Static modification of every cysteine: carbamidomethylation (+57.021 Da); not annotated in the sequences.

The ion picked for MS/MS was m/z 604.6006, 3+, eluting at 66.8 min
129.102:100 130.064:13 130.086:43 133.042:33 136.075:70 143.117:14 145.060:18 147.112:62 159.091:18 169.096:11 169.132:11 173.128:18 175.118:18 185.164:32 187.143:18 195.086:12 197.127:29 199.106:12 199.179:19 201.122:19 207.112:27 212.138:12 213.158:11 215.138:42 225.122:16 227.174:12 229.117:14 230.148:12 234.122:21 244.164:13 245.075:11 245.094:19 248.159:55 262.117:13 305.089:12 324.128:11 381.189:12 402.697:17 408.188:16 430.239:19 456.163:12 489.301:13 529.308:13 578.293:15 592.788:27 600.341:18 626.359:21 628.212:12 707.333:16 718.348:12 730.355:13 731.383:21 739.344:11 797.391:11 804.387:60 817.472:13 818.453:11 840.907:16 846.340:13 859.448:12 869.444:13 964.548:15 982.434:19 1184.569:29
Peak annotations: 147.112 y1 +K | 248.159 y2 +T | 408.188 y3 +C | 578.293 y5 +GI | 707.333 y6 +E | 804.387 y7 +P | 402.697 y7 2+ | 1184.569 y10 +PPW | 592.788 y10 2+ | 145.060 b2 +SG | 305.089 b3 +C | 628.212 b6 +EGH | 129.102 y1-H2O | 130.086 y1-NH3 | 230.148 y2-H2O | 324.128 internal-EGH | 381.189 internal-PPW | 133.042 Imm-C(cam) | 159.091 Imm-W
Peptide call: SGCEGHPPWPEGICTK, 0.99
Mods: only the fixed ones
Monoisotopic mass: 1810.7767 Da
Mass error: +1.8 ppm
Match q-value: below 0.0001
Protein match: Nuclear protein localization protein 4 homolog (NPLOC4, A0A671XHQ0)
Species: Sparus aurata
Stretches of unproven order: S1-G2, E4-H6, P7-W9, G12-I13

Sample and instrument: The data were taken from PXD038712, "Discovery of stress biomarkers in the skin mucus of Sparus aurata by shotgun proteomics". The sample material stems from Sparus aurata. The digestion used trypsin. Tandem mass spectra were obtained on Q Exactive.